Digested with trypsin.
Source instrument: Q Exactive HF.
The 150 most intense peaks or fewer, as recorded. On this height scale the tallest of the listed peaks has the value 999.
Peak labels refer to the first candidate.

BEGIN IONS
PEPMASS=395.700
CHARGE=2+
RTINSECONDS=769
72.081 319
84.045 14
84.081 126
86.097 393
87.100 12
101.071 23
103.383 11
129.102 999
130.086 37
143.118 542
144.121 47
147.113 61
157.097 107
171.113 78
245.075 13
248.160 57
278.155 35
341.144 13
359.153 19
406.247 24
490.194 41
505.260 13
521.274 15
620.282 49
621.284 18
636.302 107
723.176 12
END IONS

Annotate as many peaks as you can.
147.11 -> y1, 248.16 -> y2, 505.26 -> y4, 620.28 -> y5, 171.11 -> b2, 129.10 -> y1-H2O, 130.09 -> y1-NH3, 143.12 -> a2, 341.14 -> internal EQT-H2O, 359.15 -> internal EQT, 84.05 -> imm. E-H2O, 84.08 -> imm. K-NH3, 86.10 -> imm. L/I, 101.07 -> imm. Q, 87.10 -> imm. L/I+i, 144.12 -> a2+i, 621.28 -> y5+i

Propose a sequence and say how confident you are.
GLDEQTK
Chance of being right: 0.95

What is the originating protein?
Cysteine-rich venom protein (A0A646QI21, Hemiscolopendra marginata), residues 30 to 36 (not unique: other genes encoding it, 5).

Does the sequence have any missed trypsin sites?
Missed cleavages: none.

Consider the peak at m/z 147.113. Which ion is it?
The ion y1 gives the peak at m/z 147.113; it corresponds to the last residue (K), charge 1+.